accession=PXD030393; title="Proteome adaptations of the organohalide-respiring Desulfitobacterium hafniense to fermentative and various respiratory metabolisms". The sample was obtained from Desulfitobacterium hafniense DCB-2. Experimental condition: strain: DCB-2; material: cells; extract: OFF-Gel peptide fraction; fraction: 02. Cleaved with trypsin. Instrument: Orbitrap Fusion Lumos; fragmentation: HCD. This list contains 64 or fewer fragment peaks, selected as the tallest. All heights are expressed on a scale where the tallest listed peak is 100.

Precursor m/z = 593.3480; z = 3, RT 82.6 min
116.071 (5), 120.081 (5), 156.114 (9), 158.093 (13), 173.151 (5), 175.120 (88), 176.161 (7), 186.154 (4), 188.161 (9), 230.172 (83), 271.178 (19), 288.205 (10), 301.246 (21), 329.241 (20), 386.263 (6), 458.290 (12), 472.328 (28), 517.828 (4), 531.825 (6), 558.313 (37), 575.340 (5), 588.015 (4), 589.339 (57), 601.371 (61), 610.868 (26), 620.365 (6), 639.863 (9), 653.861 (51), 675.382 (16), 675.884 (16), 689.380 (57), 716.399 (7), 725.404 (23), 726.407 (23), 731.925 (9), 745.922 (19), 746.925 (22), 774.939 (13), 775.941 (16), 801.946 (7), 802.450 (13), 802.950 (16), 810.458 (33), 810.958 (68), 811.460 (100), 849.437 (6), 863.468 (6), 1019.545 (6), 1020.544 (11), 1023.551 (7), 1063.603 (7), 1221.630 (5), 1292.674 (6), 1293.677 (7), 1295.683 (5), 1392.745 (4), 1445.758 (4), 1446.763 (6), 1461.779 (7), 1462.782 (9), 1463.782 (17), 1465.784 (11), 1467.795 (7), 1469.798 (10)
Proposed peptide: (tmt)-VGGDK(tmt)FDEAIIR (0.99)
Elemental formula: C74[13C]8H134N18[15N]2O23; Monoisotopic mass: 1777.0140 Da; Precursor mass error: +4.6 ppm; Matched intensity: 55%; Backbone bonds with an ion: 10 of 11; Source protein: Cell shape-determining protein MreB (mreB, B8FZ06); Organism: Desulfitobacterium hafniense; Neutral mass: 1777.022 Da; Order taken from the database: G3-D4
Fragment assignments: 175.120 = y1 | 230.172 = whole tag | 601.371 = y5 | 589.339 = b7^2+ | 689.380 = b9^2+ | 653.861 = b8^2+ | 558.313 = b4 | 472.328 = y4 | 610.868 = y8^2+ | 725.404 = y11^2+ | 301.246 = a1 | 329.241 = b1 | 271.178 = y2-17 | 745.922 = b10^2+ | 158.093 = y1-17 | 458.290 = b5^2+ | 288.205 = y2 | 716.399 = y6 | 863.468 = y7 | 531.825 = b6^2+ | 386.263 = b2 | 620.365 = internal-DK(tmt)F | 120.081 = F immonium